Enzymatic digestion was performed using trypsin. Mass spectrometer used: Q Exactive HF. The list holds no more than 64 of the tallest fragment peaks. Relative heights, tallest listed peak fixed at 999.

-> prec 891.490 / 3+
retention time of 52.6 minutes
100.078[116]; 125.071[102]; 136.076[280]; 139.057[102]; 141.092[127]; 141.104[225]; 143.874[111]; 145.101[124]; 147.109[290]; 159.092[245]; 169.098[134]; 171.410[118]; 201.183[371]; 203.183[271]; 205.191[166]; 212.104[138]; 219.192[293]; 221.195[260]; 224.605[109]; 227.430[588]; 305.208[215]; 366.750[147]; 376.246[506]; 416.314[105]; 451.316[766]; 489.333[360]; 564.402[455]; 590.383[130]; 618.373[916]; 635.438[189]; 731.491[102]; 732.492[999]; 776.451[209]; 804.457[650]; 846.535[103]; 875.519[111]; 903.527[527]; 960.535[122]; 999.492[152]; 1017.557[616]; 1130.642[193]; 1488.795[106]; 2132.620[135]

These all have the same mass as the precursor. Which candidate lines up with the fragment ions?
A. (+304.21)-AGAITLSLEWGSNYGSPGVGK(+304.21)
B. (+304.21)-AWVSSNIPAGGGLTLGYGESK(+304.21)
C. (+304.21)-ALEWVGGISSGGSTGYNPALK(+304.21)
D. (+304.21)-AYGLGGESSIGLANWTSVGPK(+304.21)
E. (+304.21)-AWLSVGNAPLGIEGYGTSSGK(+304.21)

C, sequence (+304.21)-ALEWVGGISSGGSTGYNPALK(+304.21). Count the b and y ions that match: 2 for A, 2 for B, 14 for C, 2 for D and 2 for E.

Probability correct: 99%
Fragment matches: 136.076 is immonium Y, 159.092 is immonium W, 169.098 is int PA, 212.104 is int NP, 366.750 is y4 2+, 376.246 is b1, 451.316 is y1, 489.333 is b2, 564.402 is y2, 590.383 is a3, 618.373 is b3, 635.438 is y3, 732.492 is y4, 804.457 is b4, 846.535 is y5, 903.527 is b5, 960.535 is b6, 1017.557 is b7, 1130.642 is b8